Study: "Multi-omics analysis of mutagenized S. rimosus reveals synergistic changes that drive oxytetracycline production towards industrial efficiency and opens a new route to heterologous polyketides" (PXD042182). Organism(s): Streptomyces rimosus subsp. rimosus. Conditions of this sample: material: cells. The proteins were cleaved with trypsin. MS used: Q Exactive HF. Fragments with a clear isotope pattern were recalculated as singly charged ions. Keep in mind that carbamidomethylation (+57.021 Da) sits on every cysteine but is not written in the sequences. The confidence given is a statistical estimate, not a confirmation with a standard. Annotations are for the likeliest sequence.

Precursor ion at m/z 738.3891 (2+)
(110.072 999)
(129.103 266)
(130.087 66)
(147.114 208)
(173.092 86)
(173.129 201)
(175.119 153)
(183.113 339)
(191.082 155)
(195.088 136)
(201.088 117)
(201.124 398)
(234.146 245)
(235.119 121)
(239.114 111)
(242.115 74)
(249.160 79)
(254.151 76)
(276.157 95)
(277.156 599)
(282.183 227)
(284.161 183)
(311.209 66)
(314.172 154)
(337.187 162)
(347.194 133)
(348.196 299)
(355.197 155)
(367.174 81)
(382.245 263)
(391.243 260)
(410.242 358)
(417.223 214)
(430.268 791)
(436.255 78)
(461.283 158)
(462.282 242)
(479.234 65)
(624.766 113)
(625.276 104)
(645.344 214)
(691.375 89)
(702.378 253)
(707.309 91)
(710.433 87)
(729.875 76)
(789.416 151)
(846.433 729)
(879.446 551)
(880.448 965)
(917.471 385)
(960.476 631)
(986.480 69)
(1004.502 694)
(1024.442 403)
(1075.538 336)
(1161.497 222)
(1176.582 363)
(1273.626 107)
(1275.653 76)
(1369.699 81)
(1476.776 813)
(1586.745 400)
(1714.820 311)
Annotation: 129.103 = y1-H2O, 130.087 = y1-NH3, 147.114 = y1, 173.129 = a2, 183.113 = b2-H2O, 201.124 = b2, 234.146 = y2, 282.183 = b3-H2O, 284.161 = int PVS, 355.197 = int GTPV, 430.268 = y4, 702.378 = y8, 729.875 = prec-NH3++, 789.416 = y9, 846.433 = y10, 917.471 = y11, 986.480 = y12-H2O, 1004.502 = y12, 1075.538 = y13, 1176.582 = y14, 1275.653 = y15
Top candidate: VTVTASAGSGGGTPVSK (prob. 0.99)
Precursor error: +0.6 ppm | Intensity explained: 37% | Cleavages seen: 11 of 16 | From protein: Secreted protein (SRIMR7_25070, A0ABY3Z575) | Precursor neutral mass: 1474.764 Da | Order not fixed by the main ion series: V1-T2, G10-T13, P14-V15